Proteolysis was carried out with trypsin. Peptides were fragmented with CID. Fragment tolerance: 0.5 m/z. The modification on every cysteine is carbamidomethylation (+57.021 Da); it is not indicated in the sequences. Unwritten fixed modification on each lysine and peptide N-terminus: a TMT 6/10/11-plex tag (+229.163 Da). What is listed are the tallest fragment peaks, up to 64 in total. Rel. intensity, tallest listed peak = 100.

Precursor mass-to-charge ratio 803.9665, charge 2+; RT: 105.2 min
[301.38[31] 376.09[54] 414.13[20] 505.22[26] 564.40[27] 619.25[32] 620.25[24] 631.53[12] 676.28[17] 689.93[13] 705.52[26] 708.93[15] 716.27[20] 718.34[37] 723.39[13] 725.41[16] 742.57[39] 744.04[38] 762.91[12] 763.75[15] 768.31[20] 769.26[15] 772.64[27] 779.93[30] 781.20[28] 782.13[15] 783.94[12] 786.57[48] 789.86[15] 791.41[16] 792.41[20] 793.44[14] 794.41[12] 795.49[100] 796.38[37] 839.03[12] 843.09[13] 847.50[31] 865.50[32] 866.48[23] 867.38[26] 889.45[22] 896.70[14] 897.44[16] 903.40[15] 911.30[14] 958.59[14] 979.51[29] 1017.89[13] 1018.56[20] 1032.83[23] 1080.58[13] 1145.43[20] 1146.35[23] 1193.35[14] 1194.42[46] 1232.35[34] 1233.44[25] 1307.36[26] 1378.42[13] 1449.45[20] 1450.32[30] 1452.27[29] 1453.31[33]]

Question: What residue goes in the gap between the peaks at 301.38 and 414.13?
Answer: Measured gap 112.75 versus residue mass 113.08: a match to leucine or isoleucine (L/I).

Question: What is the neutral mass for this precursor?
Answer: By the relation M = (m/z − 1.00728) × 2, M is 1605.918 Da.

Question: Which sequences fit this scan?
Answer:
1. AINTICSLEK - very high

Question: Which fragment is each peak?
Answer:
mz,ion
376.09,y1
742.57,b5
865.50,y5
301.38,b1
505.22,y2
705.52,y4
414.13,b2
725.41,b5-NH3